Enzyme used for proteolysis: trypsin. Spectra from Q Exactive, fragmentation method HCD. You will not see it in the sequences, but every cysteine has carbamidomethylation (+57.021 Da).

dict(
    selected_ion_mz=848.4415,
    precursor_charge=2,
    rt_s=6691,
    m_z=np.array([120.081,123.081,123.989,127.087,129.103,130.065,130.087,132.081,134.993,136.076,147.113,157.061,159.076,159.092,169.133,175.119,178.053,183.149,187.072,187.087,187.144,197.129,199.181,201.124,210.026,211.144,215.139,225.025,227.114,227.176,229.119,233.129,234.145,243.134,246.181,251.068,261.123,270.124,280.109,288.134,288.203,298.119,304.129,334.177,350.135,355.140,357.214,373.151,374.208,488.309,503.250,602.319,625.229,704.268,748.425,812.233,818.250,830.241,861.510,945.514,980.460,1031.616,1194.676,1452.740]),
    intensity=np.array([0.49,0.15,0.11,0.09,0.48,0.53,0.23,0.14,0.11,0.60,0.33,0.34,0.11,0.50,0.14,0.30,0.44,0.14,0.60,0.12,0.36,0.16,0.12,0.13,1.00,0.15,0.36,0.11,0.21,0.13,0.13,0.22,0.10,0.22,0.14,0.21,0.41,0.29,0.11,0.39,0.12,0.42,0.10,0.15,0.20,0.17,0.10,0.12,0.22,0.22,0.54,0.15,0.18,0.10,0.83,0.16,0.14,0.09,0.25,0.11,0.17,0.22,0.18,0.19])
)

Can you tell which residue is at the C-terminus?
It is lysine (K).

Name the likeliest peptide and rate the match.
EWGEYGLLPYLEVK
Confidence: near certain, 99%
Other possibilities: none close

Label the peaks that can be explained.
129.10 -> y_1-H2O, 130.09 -> y_1-NH3, 136.08 -> immonium Y, 147.11 -> y_1, 159.09 -> immonium W, 246.18 -> y_2, 288.13 -> a_2, 298.12 -> b_2-H2O, 334.18 -> YGL internal, 350.14 -> GEY internal, 355.14 -> b_3-H2O, 357.21 -> y_3-H2O, 373.15 -> b_3, 374.21 -> LPY internal, 488.31 -> y_4, 503.25 -> PYLE internal, 602.32 -> PYLEV internal, 704.27 -> b_6-H2O, 748.43 -> y_6, 861.51 -> y_7, 1031.62 -> y_9, 1194.68 -> y_10

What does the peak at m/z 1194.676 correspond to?
m/z 1194.676 corresponds to y_10, i.e. the last 10 residues (YGLLPYLEVK), charge 1+.

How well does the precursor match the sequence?
Compared with the calculated m/z (848.4351), the error amounts to +7.6 ppm.

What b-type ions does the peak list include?
b3.

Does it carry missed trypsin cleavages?
Count: 0.